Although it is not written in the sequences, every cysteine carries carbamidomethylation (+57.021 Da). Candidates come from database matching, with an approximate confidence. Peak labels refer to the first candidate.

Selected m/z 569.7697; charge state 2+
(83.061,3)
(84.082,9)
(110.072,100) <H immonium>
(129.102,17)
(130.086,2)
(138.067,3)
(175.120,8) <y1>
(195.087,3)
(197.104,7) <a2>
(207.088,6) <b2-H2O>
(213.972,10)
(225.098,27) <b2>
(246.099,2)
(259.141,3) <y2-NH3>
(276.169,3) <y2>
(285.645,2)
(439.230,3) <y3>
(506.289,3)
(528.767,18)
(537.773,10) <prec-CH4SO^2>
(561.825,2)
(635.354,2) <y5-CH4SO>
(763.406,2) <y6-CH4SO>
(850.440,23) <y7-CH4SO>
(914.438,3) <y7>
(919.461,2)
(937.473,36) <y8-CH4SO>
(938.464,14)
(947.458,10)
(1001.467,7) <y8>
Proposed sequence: HSSQM(ox)IYTR
Conf.: 99%
Competing matches: none close
Mods: oxidation on M5; Formula: C47H75N15O16S; Intensity explained: 71%; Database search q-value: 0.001; Organism: Dreissena polymorpha; Stretches of unproven order: S3-I6

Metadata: Taxonomy: Dreissena polymorpha. The digesting enzyme was trypsin. Instrument used: Q Exactive.